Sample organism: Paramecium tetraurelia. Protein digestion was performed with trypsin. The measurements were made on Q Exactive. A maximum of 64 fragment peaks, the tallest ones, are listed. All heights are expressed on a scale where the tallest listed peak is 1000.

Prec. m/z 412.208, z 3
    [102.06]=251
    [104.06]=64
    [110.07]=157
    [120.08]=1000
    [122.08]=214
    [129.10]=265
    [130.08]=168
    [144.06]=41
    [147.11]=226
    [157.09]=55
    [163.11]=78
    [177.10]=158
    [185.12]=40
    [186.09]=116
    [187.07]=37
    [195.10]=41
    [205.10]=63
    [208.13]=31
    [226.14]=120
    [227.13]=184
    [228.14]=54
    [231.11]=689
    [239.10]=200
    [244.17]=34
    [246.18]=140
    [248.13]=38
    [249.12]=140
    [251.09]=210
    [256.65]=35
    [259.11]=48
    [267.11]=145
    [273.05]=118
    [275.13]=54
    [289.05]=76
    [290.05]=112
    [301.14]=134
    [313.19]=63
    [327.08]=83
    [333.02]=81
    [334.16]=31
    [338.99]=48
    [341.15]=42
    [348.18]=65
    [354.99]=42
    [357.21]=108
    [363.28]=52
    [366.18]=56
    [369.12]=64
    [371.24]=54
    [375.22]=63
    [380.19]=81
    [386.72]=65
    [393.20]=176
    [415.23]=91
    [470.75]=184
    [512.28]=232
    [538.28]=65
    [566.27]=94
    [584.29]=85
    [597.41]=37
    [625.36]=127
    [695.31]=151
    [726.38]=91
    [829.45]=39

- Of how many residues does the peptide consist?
  10 amino acid residues.

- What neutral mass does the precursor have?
  Evaluating 3 × (m/z − 1.00728) gives 1233.602 Da.

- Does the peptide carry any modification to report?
  No, none to report.

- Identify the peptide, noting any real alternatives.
  EFEGFLHEVK
Estimated probability: 99%

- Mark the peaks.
  a1+ = 102.06 | imm(H) = 110.07 | imm(F) = 120.08 | y1-NH3+ = 130.08 | y1+ = 147.11 | y2+ = 246.18 | a2+ = 249.12 | y4++ = 256.65 | b2-H2O+ = 259.11 | y5++ = 313.19 | y3-H2O+ = 357.21 | int HEV = 366.18 | y3+ = 375.22 | int LHE = 380.19 | y6++ = 386.72 | y7++ = 415.23 | y8-H2O++ = 470.75 | y4+ = 512.28 | y5+ = 625.36 | y7+ = 829.45

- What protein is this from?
  Uncharacterized protein (GSPATT00023670001, A0E5C6), residues 12 to 21.

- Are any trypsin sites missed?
  No site was missed.